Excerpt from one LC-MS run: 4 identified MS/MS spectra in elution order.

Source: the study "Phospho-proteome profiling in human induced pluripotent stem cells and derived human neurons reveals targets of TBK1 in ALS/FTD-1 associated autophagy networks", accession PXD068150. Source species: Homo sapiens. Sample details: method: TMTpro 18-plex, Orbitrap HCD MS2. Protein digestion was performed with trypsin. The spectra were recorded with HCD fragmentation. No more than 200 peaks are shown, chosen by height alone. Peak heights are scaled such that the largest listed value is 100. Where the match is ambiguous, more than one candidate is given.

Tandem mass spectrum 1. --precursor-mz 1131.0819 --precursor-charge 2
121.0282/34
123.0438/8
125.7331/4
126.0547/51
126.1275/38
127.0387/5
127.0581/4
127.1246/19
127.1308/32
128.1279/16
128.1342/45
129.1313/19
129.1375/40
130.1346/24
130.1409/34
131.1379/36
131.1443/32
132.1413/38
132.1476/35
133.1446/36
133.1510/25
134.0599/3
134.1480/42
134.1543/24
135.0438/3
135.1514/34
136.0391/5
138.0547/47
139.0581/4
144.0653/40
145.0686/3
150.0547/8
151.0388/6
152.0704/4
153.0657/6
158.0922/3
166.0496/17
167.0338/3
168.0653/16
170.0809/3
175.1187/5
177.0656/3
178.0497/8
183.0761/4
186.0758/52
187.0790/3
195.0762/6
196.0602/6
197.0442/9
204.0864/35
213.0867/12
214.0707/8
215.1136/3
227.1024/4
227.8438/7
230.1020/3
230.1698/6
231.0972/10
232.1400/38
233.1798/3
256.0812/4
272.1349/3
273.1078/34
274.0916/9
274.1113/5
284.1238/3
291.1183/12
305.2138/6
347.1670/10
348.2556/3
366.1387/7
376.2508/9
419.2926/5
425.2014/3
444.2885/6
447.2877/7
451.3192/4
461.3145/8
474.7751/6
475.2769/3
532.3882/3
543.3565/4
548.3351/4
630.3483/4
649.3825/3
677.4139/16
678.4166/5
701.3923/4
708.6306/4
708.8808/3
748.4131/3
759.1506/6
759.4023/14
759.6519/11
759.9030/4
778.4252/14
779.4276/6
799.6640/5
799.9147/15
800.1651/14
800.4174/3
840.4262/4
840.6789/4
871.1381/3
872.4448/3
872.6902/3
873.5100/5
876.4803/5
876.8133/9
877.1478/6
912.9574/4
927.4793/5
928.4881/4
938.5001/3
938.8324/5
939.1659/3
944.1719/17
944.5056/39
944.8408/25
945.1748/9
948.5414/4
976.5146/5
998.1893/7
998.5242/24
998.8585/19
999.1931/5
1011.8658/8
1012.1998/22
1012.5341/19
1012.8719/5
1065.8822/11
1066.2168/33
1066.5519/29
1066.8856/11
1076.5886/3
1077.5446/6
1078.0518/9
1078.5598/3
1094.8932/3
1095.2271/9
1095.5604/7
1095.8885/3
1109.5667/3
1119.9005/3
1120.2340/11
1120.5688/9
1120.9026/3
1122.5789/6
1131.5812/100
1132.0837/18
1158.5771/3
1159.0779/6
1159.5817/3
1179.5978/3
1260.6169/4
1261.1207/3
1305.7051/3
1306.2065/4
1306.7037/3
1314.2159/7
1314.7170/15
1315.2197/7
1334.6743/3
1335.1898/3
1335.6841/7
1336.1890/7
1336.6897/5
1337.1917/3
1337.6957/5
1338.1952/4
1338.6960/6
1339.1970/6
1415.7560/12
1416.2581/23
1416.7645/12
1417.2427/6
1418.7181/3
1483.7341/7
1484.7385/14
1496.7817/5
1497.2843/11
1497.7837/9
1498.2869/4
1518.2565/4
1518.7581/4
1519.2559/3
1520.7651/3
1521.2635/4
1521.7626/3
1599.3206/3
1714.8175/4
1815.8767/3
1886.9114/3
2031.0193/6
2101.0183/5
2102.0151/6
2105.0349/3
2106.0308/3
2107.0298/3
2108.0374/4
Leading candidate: [+304.2071]-AATTEPETTQPEGVVVN[+0.9840]GR - very likely, 90%
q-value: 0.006 | Order not fixed by the main ion series: P6-Q10, P11-E12, G13-V16
Identified fragments:
mz,ion
126.1275,reporter
127.1246,reporter
127.1308,reporter
128.1279,reporter
128.1342,reporter
129.1313,reporter
129.1375,reporter
130.1346,reporter
130.1409,reporter
131.1379,reporter
131.1443,reporter
132.1413,reporter
132.1476,reporter
133.1446,reporter
133.1510,reporter
134.1480,reporter
134.1543,reporter
135.1514,reporter
158.0922,y(1)-NH3
175.1187,y(1)
215.1136,y(2)-NH3
232.1400,y(2)
305.2138,tag ion
347.1670,y(3)
348.2556,a(1)
376.2508,b(1)
419.2926,a(2)
447.2877,b(2)
548.3351,b(3)
649.3825,b(4)
701.3923,y(7)
778.4252,b(5)
779.4276,b(5) isotope
927.4793,y(9)
928.4881,y(9) isotope
1334.6743,b(10)
1483.7341,y(14)

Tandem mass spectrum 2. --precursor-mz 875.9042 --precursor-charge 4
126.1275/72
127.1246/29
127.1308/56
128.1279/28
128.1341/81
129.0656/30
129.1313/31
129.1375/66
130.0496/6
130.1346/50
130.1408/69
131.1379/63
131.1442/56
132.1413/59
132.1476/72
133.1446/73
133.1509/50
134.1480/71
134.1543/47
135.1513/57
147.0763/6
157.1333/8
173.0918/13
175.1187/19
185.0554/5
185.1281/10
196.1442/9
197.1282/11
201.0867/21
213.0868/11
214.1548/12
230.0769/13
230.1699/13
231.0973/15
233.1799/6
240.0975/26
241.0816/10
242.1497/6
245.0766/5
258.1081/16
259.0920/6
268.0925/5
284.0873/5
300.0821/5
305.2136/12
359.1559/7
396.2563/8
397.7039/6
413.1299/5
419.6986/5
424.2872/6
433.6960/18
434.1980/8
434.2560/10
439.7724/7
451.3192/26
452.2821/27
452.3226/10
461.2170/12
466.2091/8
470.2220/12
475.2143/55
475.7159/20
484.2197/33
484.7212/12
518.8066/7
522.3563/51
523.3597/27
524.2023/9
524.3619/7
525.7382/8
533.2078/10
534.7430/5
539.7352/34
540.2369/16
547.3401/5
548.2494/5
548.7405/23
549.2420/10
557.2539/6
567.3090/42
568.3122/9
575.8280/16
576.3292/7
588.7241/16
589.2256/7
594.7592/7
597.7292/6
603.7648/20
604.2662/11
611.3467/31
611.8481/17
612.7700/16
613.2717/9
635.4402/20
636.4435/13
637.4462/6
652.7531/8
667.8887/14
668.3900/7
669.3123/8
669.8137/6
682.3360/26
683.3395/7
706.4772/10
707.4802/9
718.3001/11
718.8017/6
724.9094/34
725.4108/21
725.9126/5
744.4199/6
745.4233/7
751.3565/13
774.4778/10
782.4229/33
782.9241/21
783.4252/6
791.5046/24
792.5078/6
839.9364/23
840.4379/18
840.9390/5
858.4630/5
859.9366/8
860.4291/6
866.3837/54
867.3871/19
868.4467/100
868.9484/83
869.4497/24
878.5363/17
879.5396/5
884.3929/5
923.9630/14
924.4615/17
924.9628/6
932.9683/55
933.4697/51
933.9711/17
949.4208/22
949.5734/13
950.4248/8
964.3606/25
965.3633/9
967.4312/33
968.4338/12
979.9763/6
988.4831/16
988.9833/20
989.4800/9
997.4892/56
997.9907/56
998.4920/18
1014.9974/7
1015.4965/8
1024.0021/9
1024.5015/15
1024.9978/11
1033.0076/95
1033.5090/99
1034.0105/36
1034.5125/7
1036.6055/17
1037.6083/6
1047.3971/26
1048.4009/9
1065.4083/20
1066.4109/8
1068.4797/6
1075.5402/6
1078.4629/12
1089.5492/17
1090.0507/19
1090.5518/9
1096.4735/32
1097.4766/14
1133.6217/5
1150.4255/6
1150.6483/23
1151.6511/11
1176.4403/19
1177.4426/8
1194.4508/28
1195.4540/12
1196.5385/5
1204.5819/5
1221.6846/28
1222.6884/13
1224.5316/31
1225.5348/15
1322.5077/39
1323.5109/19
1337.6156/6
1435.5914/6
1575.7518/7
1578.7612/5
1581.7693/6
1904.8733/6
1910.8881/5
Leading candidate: [+304.2071]-FDDS[+79.9663]DTEQIAEEGDDNLANSASPSK[+304.2071]R via the M+1 peak - near certain, 99%
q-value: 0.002 | Order not fixed by the main ion series: S4-D5, P23-K25
Identified fragments:
mz,ion
126.1275,reporter
127.1246,reporter
127.1308,reporter
128.1279,reporter
128.1341,reporter
129.1313,reporter
129.1375,reporter
130.1346,reporter
130.1408,reporter
131.1379,reporter
131.1442,reporter
132.1413,reporter
132.1476,reporter
133.1446,reporter
133.1509,reporter
134.1480,reporter
134.1543,reporter
135.1513,reporter
157.1333,int. IA-CO
173.0918,int. AE-CO
175.1187,y(1)
185.1281,int. IA
201.0867,int. AE
213.0868,int. TE-H2O
214.1548,int. QI-CO
230.0769,int. DN
231.0973,int. TE
240.0975,int. EQ-H2O
241.0816,int. EE-H2O
242.1497,int. QI
258.1081,int. EQ
259.0920,int. EE
305.2136,tag ion
359.1559,int. TEQ
396.2563,y(4) 2+
424.2872,a(1)
439.7724,y(5) 2+
452.2821,b(1)
518.8066,y(7) 2+
567.3090,b(2)
568.3122,b(2) isotope
575.8280,y(8) 2+
576.3292,y(8) 2+ isotope
611.3467,y(9) 2+
611.8481,y(9) 2+ isotope
667.8887,y(10) 2+
668.3900,y(10) 2+ isotope
682.3360,b(3)
683.3395,b(3) isotope
724.9094,y(11) 2+
725.4108,y(11) 2+ isotope
725.9126,y(11) 2+ 2nd isotope
751.3565,b(4)-H3PO4
774.4778,y(4)-NH3
782.4229,y(12) 2+
782.9241,y(12) 2+ isotope
783.4252,y(12) 2+ 2nd isotope
791.5046,y(4)
792.5078,y(4) isotope
839.9364,y(13) 2+
840.4379,y(13) 2+ isotope
840.9390,y(13) 2+ 2nd isotope
859.9366,y(14)-NH3 2+
866.3837,b(5)-H3PO4
867.3871,b(5)-H3PO4 isotope
868.4467,y(14) 2+
868.9484,y(14) 2+ isotope
869.4497,y(14) 2+ 2nd isotope
878.5363,y(5)
879.5396,y(5) isotope
923.9630,y(15)-H2O 2+
924.4615,y(15)-H2O 2+ isotope
924.9628,y(15)-H2O 2+ 2nd isotope
932.9683,y(15) 2+
933.4697,y(15) 2+ isotope
933.9711,y(15) 2+ 2nd isotope
949.5734,y(6)
964.3606,b(5)
965.3633,b(5) isotope
967.4312,b(6)-H3PO4
968.4338,b(6)-H3PO4 isotope
988.4831,y(16)-H2O 2+
988.9833,y(16)-H2O 2+ isotope
989.4800,y(16)-H2O 2+ 2nd isotope
997.4892,y(16) 2+
997.9907,y(16) 2+ isotope
998.4920,y(16) 2+ 2nd isotope
1024.0021,y(17)-H2O 2+
1024.5015,y(17)-NH3 2+
1024.9978,y(17)-NH3 2+ isotope
1033.0076,y(17) 2+
1033.5090,y(17) 2+ isotope
1034.0105,y(17) 2+ 2nd isotope
1034.5125,y(17) 2+ 3rd isotope
1036.6055,y(7)
1037.6083,y(7) isotope
1047.3971,b(6)-H2O
1048.4009,b(6)-H2O isotope
1065.4083,b(6)
1066.4109,b(6) isotope
1089.5492,y(18) 2+
1090.0507,y(18) 2+ isotope
1090.5518,y(18) 2+ 2nd isotope
1096.4735,b(7)-H3PO4
1097.4766,b(7)-H3PO4 isotope
1133.6217,y(8)-NH3
1150.6483,y(8)
1151.6511,y(8) isotope
1176.4403,b(7)-H2O
1177.4426,b(7)-H2O isotope
1194.4508,b(7)
1195.4540,b(7) isotope
1221.6846,y(9)
1222.6884,y(9) isotope
1224.5316,b(8)-H3PO4
1225.5348,b(8)-H3PO4 isotope
1322.5077,b(8)
1323.5109,b(8) isotope
1337.6156,b(9)-H3PO4
1435.5914,b(9)

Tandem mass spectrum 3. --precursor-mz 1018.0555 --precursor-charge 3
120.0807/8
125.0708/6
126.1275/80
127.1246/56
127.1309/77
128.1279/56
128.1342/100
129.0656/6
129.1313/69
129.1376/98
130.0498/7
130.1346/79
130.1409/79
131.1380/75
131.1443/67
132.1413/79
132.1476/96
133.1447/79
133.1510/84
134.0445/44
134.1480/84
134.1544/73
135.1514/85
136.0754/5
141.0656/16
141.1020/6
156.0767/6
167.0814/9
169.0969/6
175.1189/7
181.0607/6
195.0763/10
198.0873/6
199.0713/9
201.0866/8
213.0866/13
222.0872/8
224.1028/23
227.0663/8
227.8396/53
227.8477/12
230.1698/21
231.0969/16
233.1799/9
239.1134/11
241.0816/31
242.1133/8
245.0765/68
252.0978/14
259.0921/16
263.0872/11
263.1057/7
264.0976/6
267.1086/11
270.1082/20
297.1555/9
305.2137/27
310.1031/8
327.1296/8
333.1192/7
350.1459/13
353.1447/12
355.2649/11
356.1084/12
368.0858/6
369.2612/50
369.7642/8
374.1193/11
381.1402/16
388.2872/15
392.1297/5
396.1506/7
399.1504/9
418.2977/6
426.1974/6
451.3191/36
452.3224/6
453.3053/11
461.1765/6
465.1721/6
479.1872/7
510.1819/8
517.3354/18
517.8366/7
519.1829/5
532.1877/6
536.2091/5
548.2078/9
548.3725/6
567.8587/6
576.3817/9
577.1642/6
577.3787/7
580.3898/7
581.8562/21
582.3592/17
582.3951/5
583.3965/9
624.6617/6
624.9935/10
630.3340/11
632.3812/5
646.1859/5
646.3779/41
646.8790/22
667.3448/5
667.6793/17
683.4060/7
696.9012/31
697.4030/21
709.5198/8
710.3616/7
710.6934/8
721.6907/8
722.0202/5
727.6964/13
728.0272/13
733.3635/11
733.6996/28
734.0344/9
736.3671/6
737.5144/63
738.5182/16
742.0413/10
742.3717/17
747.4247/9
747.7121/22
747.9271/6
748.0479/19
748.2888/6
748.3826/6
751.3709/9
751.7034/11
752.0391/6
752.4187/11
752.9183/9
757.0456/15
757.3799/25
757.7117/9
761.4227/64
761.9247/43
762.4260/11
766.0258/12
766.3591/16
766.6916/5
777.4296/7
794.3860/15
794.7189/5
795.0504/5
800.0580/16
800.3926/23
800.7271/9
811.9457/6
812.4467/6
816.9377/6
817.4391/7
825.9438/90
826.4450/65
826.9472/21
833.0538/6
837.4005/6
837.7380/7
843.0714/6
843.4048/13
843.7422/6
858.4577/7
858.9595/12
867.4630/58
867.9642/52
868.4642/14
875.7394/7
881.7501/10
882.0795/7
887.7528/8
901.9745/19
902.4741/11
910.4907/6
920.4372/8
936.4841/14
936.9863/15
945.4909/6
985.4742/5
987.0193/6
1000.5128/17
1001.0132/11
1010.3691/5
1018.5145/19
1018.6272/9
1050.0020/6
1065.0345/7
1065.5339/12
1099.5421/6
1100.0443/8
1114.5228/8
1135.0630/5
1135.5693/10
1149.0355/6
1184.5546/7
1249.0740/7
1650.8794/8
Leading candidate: [+304.2071]-K[+304.2071]PAQEETEET[+79.9663]S[+79.9663]S[+79.9663]QES[+79.9663]AEED - near certain, 98%
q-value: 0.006 | Order not fixed by the main ion series: P2-A3, T10-A16, E18-D19
Identified fragments:
mz,ion
126.1275,reporter
127.1246,reporter
127.1309,reporter
128.1279,reporter
128.1342,reporter
129.1313,reporter
129.1376,reporter
130.1346,reporter
130.1409,reporter
131.1380,reporter
131.1443,reporter
132.1413,reporter
132.1476,reporter
133.1447,reporter
133.1510,reporter
134.1480,reporter
134.1544,reporter
135.1514,reporter
245.0765,y(2)-H2O
263.0872,y(2)
297.1555,int. PAQ
305.2137,tag ion
368.0858,int. ES[+79.9663]A
369.2612,b(1) 2+
369.7642,b(1) 2+ isotope
374.1193,y(3)-H2O
392.1297,y(3)
426.1974,int. PAQE
453.3053,b(3) 2+
517.3354,b(4) 2+
517.8366,b(4) 2+ isotope
532.1877,y(5)-H3PO4
581.8562,b(5) 2+
582.3592,b(5) 2+ isotope
646.3779,b(6) 2+
646.8790,b(6) 2+ isotope
696.9012,b(7) 2+
697.4030,b(7) 2+ isotope
709.5198,a(1)
737.5144,b(1)
738.5182,b(1) isotope
752.4187,b(8)-H2O 2+
752.9183,b(8)-H2O 2+ isotope
761.4227,b(8) 2+
761.9247,b(8) 2+ isotope
762.4260,b(8) 2+ 2nd isotope
816.9377,b(9)-H2O 2+
817.4391,b(9)-H2O 2+ isotope
825.9438,b(9) 2+
826.4450,b(9) 2+ isotope
826.9472,b(9) 2+ 2nd isotope
867.4630,b(10)-H3PO4 2+
867.9642,b(10)-H3PO4 2+ isotope
868.4642,b(10)-H3PO4 2+ 2nd isotope
1650.8794,b(9)

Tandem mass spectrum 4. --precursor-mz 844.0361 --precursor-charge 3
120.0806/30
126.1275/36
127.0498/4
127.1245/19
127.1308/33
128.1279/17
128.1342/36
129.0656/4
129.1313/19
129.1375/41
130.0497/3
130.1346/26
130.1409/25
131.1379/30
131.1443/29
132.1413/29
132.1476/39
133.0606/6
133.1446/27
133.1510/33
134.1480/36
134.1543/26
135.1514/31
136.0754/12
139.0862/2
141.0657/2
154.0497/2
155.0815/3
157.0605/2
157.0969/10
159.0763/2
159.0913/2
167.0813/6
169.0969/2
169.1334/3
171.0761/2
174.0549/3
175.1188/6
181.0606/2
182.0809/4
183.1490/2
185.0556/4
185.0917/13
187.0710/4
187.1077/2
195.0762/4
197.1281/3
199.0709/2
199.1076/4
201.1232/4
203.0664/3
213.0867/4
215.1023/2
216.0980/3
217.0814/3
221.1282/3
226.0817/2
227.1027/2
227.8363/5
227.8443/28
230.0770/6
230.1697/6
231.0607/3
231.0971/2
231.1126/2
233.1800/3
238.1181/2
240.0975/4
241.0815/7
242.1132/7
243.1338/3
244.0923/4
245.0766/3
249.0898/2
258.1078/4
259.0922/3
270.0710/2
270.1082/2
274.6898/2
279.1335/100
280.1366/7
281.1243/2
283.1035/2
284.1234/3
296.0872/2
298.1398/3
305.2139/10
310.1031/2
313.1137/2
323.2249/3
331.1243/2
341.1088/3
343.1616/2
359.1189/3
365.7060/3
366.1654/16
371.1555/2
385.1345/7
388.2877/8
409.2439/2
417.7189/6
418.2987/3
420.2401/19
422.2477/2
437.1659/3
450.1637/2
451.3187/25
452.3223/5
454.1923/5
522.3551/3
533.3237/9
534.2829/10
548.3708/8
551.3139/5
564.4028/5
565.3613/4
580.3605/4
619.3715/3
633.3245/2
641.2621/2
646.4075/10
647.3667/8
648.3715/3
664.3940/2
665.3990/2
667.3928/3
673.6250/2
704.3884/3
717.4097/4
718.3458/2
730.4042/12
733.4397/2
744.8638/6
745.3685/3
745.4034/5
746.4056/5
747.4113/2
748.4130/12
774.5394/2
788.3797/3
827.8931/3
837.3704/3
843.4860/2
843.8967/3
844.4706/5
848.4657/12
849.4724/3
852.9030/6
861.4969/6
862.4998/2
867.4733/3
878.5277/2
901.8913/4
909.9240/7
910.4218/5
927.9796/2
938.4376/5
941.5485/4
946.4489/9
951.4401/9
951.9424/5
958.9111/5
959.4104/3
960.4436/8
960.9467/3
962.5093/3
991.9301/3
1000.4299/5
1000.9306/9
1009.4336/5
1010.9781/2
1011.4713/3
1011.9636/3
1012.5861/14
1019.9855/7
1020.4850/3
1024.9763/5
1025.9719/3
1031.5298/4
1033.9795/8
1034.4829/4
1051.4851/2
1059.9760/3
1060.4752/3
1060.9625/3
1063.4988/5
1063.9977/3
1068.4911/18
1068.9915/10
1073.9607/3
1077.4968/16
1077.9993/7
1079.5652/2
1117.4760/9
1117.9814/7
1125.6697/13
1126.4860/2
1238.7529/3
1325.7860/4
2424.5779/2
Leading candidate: [+304.2071]-DILSDNS[+79.9663]GREDSENTFSPY - very likely, 90% or [+304.2071]-DILSDNSGREDS[+79.9663]ENTFSPY - long shot, 5%
Positional isomers that this scan does not fully resolve.
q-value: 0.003 | Order not fixed by the main ion series: S7-S12
Identified fragments for the leading candidate:
mz,ion
120.0806,imm F
126.1275,reporter
127.1245,reporter
127.1308,reporter
128.1279,reporter
128.1342,reporter
129.1313,reporter
129.1375,reporter
130.1346,reporter
130.1409,reporter
131.1379,reporter
131.1443,reporter
132.1413,reporter
132.1476,reporter
133.1446,reporter
133.1510,reporter
134.1480,reporter
134.1543,reporter
135.1514,reporter
136.0754,imm Y
157.0969,int. SP-CO
167.0813,int. SP-H2O
182.0809,y(1)
185.0556,int. SD-H2O
185.0917,int. SP
199.0709,int. SE-H2O
201.1232,int. LS
203.0664,int. SD
216.0980,int. NT
217.0814,int. SE
226.0817,int. EN-H2O
230.0770,int. DN
244.0923,int. EN
245.0766,int. ED
279.1335,y(2)
280.1366,y(2) isotope
305.2139,tag ion
313.1137,int. SEN-H2O
331.1243,int. SEN
366.1654,y(3)
420.2401,b(1)
533.3237,b(2)
646.4075,b(3)
733.4397,b(4)
744.8638,b(11)-H3PO4 2+
745.3685,b(11)-H3PO4 2+ isotope
788.3797,b(12)-H3PO4 2+
837.3704,b(12) 2+
848.4657,b(5)
849.4724,b(5) isotope
852.9030,b(13)-H3PO4 2+
901.8913,b(13) 2+
909.9240,b(14)-H3PO4 2+
910.4218,b(14)-H3PO4 2+ isotope
958.9111,b(14) 2+
959.4104,b(14) 2+ isotope
960.4436,b(15)-H3PO4 2+
960.9467,b(15)-H3PO4 2+ isotope
962.5093,b(6)
1000.4299,b(15)-H2O 2+
1000.9306,b(15)-NH3 2+
1009.4336,b(15) 2+
1031.5298,b(7)-H3PO4
1033.9795,b(16)-H3PO4 2+
1034.4829,b(16)-H3PO4 2+ isotope
1073.9607,b(16)-H2O 2+
1077.4968,b(17)-H3PO4 2+
1077.9993,b(17)-H3PO4 2+ isotope
1117.4760,b(17)-H2O 2+
1117.9814,b(17)-H2O 2+ isotope
1126.4860,b(17) 2+